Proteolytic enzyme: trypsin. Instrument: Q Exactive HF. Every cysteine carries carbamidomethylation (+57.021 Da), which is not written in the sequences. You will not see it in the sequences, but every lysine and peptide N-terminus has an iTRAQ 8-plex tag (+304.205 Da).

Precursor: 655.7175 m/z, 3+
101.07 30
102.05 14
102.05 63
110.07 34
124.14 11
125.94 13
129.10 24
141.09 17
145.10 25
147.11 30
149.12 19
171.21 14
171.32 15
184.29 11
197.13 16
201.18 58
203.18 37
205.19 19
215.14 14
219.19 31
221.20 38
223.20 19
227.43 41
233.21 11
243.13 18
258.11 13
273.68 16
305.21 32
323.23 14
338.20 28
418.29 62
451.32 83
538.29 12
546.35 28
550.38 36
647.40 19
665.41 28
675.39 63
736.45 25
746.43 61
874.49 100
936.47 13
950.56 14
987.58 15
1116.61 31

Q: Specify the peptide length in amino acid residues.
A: A total of 12 residues.

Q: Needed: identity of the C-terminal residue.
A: Lysine [K].

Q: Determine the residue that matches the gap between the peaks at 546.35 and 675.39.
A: The step is 129.04; glutamate (E) has residue mass 129.04 and matches it.

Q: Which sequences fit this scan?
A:
- LQEAQLELADVK, 0.99

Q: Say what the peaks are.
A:
* 874.49 = b5
* 451.32 = y1
* 102.05 = Imm-E
* 675.39 = b3
* 418.29 = b1
* 746.43 = b4
* 550.38 = y2
* 1116.61 = b7
* 101.07 = Imm-Q
* 546.35 = b2
* 665.41 = y3
* 736.45 = y4
* 647.40 = a3
* 243.13 = LE internal
* 258.11 = QE internal

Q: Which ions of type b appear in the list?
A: b1, b2, b3, b4, b5 and b7.

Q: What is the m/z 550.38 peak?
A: The ion y2 accounts for m/z 550.38: the last 2 residues (VK), charge 1+.